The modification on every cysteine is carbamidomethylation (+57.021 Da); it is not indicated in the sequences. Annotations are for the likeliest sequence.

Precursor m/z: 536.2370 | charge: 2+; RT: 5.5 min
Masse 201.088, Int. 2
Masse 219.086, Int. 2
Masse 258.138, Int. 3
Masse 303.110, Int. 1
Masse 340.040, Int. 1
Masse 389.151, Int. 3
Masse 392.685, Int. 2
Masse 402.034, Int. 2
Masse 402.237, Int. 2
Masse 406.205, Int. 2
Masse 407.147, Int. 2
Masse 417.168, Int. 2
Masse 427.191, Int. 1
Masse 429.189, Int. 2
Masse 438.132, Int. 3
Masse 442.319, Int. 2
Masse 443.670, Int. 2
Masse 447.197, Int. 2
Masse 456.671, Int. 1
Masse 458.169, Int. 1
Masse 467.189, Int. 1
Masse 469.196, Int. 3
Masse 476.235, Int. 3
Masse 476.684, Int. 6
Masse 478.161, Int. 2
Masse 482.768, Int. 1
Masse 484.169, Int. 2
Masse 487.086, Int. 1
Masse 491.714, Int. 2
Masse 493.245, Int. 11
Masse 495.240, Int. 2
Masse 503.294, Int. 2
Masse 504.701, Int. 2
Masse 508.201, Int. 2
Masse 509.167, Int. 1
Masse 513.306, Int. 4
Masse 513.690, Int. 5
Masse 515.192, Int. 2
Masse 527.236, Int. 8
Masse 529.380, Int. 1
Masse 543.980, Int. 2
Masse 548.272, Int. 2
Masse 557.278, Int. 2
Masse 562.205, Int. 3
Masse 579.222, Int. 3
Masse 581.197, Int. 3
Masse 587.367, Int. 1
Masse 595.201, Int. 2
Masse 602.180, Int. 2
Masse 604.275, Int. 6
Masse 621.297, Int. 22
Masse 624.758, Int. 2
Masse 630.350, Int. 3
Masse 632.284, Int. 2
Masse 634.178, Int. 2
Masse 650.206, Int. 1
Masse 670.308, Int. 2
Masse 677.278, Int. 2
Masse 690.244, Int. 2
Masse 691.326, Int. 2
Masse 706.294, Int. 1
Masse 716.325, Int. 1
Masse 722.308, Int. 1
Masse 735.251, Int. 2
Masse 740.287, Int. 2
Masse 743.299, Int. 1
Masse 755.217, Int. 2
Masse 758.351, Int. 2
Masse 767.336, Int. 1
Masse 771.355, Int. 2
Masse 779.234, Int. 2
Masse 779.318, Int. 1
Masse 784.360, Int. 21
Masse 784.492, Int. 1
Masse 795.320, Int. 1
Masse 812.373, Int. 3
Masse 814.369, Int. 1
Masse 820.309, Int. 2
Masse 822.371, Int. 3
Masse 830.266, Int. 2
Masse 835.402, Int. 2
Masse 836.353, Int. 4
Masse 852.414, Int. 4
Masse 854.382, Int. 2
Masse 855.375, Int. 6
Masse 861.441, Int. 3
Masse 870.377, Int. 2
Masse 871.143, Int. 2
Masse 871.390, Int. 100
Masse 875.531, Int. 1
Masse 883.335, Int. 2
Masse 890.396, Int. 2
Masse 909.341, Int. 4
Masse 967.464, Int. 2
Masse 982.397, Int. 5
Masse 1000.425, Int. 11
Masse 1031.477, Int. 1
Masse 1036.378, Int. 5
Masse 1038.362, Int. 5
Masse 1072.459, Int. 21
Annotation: 406.21 [y3], 493.25 [y4], 621.30 [y5], 784.36 [y6], 392.69 [y6 2+], 871.39 [y7], 1000.43 [y8], 201.09 [b2], 258.14 [y2-NH3], 604.28 [y5-NH3], 767.34 [y6-NH3], 854.38 [y7-NH3], 427.19 [y7-H2O 2+], 491.71 [y8-H2O 2+], 562.21 [b5-NH3], 779.32 [b7-H2O], 527.24 [parent-H2O 2+], 508.20 [int(ESYQ)]
Shortlist: {"AESYQSMQK": 0.99}
Modifications: none | Elemental formula: C44H70N12O17S | Share of listed intensity explained: 50% | Backbone bonds with an ion: 6 of 8 | From protein: Nascent polypeptide-associated complex subunit beta (PDIGIT_LOCUS12400, A0A9W4UM73) | Residues: 144-152 | Organism: Periconia digitata | Peptide ends: one end was not made by the enzyme | Order not fixed by the main ion series: M7-K9

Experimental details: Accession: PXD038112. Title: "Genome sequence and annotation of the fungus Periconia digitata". The specimen is from Periconia digitata. Conditions of this sample: strain: Y3 (CNCM I-4278); material: mycelium. Protease for the digest: trypsin. The spectra were recorded on timsTOF Pro.